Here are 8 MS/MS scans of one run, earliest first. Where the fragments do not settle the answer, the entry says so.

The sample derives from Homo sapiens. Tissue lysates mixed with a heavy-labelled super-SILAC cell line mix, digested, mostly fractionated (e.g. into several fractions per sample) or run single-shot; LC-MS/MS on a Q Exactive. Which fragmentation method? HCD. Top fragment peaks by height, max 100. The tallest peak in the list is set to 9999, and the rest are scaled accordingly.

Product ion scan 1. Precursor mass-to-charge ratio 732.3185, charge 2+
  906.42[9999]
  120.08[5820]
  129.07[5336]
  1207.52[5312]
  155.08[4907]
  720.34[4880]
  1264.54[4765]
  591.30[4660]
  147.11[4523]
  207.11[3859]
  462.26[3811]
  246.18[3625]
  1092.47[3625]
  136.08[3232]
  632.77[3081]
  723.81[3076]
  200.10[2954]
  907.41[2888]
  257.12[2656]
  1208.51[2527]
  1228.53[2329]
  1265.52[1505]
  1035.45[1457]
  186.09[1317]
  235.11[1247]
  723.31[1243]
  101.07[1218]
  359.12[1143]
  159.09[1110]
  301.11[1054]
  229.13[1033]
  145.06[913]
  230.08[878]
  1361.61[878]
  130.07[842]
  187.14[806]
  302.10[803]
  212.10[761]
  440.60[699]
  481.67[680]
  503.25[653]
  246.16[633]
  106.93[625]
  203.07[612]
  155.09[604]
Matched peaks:
101.07 a2
129.07 b2
147.11 y1
159.09 immonium W
186.09 GAG internal
200.10 b3
229.13 a4
230.08 GDG internal
246.18 y2
257.12 b4
301.11 GAGD internal
302.10 DGE internal
359.12 GDGE internal
462.26 y4
591.30 y5
632.77 y11(2+)
720.34 y6
723.31 p-H2O(2+)
723.81 p-NH3(2+)
906.42 y7
1035.45 y8
1092.47 y9
1207.52 y10
1264.54 y11
Peptide call: AGAGDGEWEESEVK
Certainty: 0.99
Also possible: none found
Formula: C61H90N16O26
Mass error: +0.8 ppm
Share of listed intensity explained: 67%

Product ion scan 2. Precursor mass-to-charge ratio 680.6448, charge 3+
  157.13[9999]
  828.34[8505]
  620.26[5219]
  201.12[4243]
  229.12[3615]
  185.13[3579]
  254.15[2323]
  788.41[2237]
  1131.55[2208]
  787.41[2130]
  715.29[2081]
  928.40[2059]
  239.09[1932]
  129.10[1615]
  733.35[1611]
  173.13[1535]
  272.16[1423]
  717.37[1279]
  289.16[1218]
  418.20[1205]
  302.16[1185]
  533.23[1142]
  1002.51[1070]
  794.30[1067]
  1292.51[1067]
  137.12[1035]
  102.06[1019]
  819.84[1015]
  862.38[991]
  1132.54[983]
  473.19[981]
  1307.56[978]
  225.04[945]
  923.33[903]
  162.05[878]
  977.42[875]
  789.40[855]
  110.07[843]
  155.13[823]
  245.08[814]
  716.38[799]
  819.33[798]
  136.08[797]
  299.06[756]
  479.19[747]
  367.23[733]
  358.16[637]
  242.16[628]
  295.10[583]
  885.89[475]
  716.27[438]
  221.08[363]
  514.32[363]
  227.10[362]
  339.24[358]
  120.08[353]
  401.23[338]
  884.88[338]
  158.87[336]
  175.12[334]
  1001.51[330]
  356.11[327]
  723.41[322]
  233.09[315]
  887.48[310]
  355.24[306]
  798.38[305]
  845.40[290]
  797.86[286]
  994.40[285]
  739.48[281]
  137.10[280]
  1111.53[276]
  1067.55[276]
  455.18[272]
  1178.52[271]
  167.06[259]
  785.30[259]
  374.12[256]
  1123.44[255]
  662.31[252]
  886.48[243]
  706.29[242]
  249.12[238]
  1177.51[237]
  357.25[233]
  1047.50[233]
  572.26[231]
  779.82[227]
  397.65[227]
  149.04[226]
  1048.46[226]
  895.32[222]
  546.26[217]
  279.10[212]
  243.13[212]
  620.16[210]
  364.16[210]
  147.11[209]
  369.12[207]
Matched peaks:
102.06 immonium E
110.07 immonium H
157.13 a2
173.13 IS-CO internal
175.12 y1
185.13 b2
201.12 IS internal
227.10 PE internal
243.13 EI internal
245.08 DE internal
254.15 b3-H2O
272.16 b3
289.16 y2
358.16 DEI internal
364.16 PEH internal
367.23 b4-H2O
418.20 y3
479.19 PEHD internal
533.23 y4
620.26 y5
706.29 y12-H2O(2+)
715.29 y12(2+)
733.35 y6
779.82 y13(2+)
819.33 y14-H2O(2+)
819.84 y14-NH3(2+)
828.34 y14(2+)
862.38 y7
884.88 y15(2+)
928.40 y16(2+)
977.42 y8
1048.46 y9
1177.51 y10
1178.52 b11
1292.51 y11
1307.56 b12
Peptide call: AISIPEHDEADEISDENR
Certainty: 0.99
Also possible: none found
Formula: C83H130N24O36
Mass error: +2.3 ppm
Share of listed intensity explained: 59%

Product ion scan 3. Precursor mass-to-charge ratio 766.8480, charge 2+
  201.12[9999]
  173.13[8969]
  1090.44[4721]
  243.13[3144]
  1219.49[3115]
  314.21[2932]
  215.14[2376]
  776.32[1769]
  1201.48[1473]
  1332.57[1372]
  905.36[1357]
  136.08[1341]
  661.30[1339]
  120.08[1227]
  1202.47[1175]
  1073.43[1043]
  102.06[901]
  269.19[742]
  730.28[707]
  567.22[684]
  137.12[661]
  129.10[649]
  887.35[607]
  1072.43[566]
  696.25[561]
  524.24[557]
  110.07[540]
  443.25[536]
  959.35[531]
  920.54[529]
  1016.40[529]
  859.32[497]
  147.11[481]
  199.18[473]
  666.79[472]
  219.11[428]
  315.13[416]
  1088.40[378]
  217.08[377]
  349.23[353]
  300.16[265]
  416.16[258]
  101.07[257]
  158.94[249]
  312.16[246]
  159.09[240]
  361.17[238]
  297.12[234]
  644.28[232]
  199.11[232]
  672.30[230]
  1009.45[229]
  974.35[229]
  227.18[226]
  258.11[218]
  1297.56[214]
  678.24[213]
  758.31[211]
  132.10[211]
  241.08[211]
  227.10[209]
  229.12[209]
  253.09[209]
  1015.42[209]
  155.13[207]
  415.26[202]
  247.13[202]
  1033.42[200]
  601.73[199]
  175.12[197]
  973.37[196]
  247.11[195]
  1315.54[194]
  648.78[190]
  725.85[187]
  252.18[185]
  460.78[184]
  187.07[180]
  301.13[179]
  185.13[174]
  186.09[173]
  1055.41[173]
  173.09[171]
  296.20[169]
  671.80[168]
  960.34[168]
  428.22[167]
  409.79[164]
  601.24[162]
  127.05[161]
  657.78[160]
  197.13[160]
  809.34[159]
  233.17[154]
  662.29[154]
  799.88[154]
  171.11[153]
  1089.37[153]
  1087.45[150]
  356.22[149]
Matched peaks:
101.07 immonium Q
102.06 immonium E
110.07 immonium H
132.10 y1
136.08 immonium Y
173.13 a2
186.09 GQ internal
187.07 EG internal
199.18 LL-CO internal
201.12 b2
215.14 LE-CO internal
227.18 LL internal
229.12 y2-H2O
243.13 LE internal
247.13 y2
253.09 DH internal
258.11 QE internal
296.20 b3-H2O
297.12 EGQ-H2O internal
300.16 LEG internal
301.13 HY internal
314.21 b3
315.13 EGQ internal
356.22 LLE internal
361.17 y3
415.26 a4
428.22 LEGQ internal
443.25 b4
524.24 y4
601.24 y10-H2O(2+)
601.73 y10-NH3(2+)
657.78 y11-H2O(2+)
661.30 y5
666.79 y11(2+)
758.31 y6-H2O
776.32 y6
887.35 y7-H2O
905.36 y7
1009.45 b9
1015.42 y8-H2O
1016.40 y8-NH3
1033.42 y8
1072.43 y9-H2O
1073.43 y9-NH3
1090.44 y9
1201.48 y10-H2O
1202.47 y10-NH3
1219.49 y10
1315.54 y11-NH3
1332.57 y11
Peptide call: SLLEGQEDHYNN[Deamidated]L
Certainty: 0.70
Also possible: SLLEGQEDHYN[Deamidated]NL (0.25)
Localization is not certain.

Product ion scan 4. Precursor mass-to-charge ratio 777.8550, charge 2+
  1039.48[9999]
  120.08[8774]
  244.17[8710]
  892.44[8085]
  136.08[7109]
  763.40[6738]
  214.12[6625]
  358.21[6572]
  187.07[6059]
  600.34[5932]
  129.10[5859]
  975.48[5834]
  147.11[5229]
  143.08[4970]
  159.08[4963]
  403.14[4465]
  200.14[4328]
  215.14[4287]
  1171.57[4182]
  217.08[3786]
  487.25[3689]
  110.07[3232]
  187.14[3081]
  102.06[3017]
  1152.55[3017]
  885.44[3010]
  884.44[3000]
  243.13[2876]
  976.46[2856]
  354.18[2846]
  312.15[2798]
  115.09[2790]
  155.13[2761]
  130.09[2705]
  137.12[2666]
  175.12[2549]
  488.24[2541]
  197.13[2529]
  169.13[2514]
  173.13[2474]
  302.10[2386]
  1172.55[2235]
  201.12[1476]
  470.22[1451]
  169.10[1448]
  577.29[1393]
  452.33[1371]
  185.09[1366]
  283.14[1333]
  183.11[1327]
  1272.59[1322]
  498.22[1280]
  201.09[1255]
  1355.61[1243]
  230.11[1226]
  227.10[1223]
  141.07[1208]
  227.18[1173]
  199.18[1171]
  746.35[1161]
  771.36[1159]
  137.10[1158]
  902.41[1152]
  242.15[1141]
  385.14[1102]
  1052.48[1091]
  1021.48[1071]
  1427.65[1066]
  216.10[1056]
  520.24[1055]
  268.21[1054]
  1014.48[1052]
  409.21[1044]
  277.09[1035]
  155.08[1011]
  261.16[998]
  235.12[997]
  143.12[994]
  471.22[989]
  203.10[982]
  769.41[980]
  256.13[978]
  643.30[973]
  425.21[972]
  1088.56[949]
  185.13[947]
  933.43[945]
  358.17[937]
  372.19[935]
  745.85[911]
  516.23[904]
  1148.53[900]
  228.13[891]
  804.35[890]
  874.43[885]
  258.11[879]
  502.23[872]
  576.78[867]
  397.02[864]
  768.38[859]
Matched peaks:
102.06 immonium E
129.10 y1-H2O
130.09 y1-NH3
136.08 immonium Y
147.11 y1
159.08 a2
187.07 b2
244.17 y2
302.10 b3
358.21 y3
385.14 b4-H2O
403.14 b4
470.22 y4-NH3
487.25 y4
488.24 y8-CH4SO(2+)
498.22 b5-H2O
516.23 b5
520.24 y8(2+)
576.78 y9(2+)
600.34 y5
745.85 p-CH4SO(2+)
746.35 p-CH4SO(2+)+i
763.40 y6
874.43 y7-H2O
892.44 y7
975.48 y8-CH4SO
1021.48 y8-H2O
1039.48 y8
1088.56 y9-CH4SO
Peptide call: GEDTLM[Oxidation]EYLENPK
Certainty: 0.99
Also possible: none found
Formula: C66H103N15O26S
Mass error: +2.3 ppm
Share of listed intensity explained: 45%

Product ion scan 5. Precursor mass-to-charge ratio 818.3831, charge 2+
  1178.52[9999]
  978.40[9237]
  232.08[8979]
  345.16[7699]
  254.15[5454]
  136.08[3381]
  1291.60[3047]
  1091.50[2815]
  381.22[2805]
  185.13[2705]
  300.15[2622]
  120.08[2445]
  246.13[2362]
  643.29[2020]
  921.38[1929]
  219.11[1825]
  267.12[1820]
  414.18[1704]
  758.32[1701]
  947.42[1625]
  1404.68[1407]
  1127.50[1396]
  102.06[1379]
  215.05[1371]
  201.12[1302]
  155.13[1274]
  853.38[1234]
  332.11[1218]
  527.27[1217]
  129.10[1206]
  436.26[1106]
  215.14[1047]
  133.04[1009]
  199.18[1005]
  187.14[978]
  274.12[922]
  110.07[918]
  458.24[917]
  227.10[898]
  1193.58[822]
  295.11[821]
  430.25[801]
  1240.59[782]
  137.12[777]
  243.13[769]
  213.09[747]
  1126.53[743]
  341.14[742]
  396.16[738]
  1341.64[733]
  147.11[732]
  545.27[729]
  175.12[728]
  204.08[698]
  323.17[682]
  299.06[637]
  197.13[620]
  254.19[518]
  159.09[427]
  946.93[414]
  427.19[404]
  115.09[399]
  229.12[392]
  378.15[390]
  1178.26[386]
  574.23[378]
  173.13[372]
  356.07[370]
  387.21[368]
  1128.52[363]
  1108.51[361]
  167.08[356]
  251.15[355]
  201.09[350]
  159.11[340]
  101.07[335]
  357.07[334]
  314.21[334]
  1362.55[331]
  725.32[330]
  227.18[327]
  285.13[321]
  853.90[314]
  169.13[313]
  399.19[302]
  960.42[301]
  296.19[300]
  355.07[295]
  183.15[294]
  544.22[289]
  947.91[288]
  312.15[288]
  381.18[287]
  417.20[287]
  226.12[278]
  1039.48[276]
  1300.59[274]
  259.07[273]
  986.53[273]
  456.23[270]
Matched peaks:
101.07 immonium Q
133.04 immonium C(cam)
136.08 immonium Y
199.18 LI-CO internal
204.08 a2
226.12 y2-H2O
227.10 y2-NH3
227.18 LI internal
229.12 DI internal
232.08 b2
246.13 C[Carbamidomethyl]L-CO internal
274.12 C[Carbamidomethyl]L internal
341.14 y3-H2O
345.16 b3
430.25 a4
458.24 b4
527.27 b5-H2O
545.27 b5
643.29 y6
758.32 y7
921.38 y8
960.42 y9-H2O
978.40 y9
1091.50 y10
1178.52 y11
1291.60 y12
1404.68 y13
Peptide call: AC[Carbamidomethyl]LISLGYDIGNDPQ
Certainty: 0.90
Also possible: none found
Formula: C70H110N18O25S
Mass error: -5.7 ppm
Share of listed intensity explained: 52%

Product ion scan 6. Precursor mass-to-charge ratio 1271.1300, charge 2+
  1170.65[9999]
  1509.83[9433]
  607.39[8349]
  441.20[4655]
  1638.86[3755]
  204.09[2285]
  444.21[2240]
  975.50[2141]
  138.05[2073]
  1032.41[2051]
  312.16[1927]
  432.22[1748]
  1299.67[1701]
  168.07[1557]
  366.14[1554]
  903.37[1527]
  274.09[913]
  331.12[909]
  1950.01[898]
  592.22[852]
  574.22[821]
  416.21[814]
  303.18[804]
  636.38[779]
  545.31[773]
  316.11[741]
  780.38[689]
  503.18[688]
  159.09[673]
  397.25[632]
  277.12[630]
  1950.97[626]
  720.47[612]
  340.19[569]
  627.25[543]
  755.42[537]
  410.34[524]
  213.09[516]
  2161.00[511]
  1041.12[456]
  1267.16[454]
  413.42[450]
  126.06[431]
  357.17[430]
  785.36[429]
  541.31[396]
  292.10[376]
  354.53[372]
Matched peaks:
277.12 b2
303.18 y2
312.16 PDV internal
316.11 EDA internal
340.19 EPL internal
416.21 TLSN internal
432.22 y3
441.20 PDVE internal
503.18 b4-H2O
545.31 y4
574.22 b5-H2O
592.22 b5
755.42 y13(2+)
903.37 b8
975.50 y17(2+)
1032.41 b9
1170.65 y10
1299.67 y11
1509.83 y13
1638.86 y14
1950.01 y17
Peptide call: EFEDAPDVEPLEPTLSNIIEQR
Certainty: 0.90
Also possible: none found
Formula: C111H173N27O41
Mass error: +6.8 ppm
Share of listed intensity explained: 61%

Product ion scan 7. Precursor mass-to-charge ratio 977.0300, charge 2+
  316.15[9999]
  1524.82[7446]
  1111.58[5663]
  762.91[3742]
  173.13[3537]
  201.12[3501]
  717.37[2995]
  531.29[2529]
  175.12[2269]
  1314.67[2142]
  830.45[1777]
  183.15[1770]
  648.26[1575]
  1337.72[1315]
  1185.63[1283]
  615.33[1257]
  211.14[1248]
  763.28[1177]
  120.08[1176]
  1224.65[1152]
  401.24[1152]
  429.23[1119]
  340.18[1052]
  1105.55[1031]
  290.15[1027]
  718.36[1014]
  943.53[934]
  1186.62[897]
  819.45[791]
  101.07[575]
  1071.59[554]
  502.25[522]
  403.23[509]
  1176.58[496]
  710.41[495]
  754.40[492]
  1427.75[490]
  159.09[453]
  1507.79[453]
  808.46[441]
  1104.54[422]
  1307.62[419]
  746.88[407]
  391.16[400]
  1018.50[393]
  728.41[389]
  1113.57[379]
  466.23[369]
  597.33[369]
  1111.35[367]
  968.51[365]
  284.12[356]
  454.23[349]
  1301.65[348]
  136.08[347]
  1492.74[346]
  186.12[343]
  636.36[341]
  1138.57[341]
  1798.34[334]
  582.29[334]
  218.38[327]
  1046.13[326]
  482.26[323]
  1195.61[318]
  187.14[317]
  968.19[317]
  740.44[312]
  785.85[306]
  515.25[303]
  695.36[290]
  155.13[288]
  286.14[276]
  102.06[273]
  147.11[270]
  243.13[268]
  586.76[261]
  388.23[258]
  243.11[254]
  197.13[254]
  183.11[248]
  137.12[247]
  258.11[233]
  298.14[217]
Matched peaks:
101.07 immonium Q
102.06 immonium E
159.09 immonium W
173.13 a2
175.12 y1
183.11 b2-H2O
183.15 LP-CO internal
201.12 b2
211.14 LP internal
243.11 NQ internal
243.13 IE internal
290.15 y2
298.14 b3-H2O
316.15 b3
340.18 PIE internal
401.24 a4
403.23 y3
429.23 b4
454.23 PIEN internal
531.29 y4
582.29 PIENQ internal
717.37 y5
754.40 y12-NH3(2+)
762.91 y12(2+)
819.45 y13(2+)
830.45 y6
943.53 y7
968.51 p-NH3(2+)
1071.59 y8
1185.63 y9
1314.67 y10
1427.75 y11
1507.79 y12-NH3
1524.82 y12
Peptide call: TVDLPIENQLLWQIDR
Certainty: 0.99
Also possible: none found
Formula: C88H141N23O27
Mass error: +4.5 ppm
Share of listed intensity explained: 65%

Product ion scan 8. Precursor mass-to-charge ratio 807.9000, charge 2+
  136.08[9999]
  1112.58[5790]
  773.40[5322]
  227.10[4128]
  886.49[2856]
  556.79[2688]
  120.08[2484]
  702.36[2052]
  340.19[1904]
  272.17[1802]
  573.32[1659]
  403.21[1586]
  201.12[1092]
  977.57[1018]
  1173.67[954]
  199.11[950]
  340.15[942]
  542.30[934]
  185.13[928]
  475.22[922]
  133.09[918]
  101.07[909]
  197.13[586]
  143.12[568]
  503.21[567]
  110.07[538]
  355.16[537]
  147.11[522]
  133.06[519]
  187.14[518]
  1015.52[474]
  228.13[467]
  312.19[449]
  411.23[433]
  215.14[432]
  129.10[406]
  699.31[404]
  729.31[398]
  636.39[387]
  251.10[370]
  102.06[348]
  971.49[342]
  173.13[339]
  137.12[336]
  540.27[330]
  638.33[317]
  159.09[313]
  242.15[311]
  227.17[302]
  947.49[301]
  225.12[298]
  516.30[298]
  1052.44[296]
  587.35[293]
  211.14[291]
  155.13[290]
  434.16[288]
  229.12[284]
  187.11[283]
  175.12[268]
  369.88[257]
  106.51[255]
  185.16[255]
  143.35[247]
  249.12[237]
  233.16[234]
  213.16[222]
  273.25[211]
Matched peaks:
101.07 immonium Q
102.06 immonium E
136.08 immonium Y
175.12 y1
185.13 IA internal
197.13 a2
199.11 PE-CO internal
201.12 ID-CO internal
225.12 b2
227.10 PE internal
229.12 ID internal
272.17 y2
340.15 b3
340.19 PEI internal
403.21 y3
475.22 a4
503.21 b4
516.30 y4
556.79 y10(2+)
573.32 y5
638.33 y11(2+)
702.36 y6
729.31 b6
773.40 y7
886.49 y8
1015.52 y9
1112.58 y10
Peptide call: [Gln->pyro-Glu]-QIDYPEIAEGIMPR
Certainty: 0.99
Also possible: none found
Formula: C72H111N17O23S
Mass error: +5.9 ppm
Share of listed intensity explained: 72%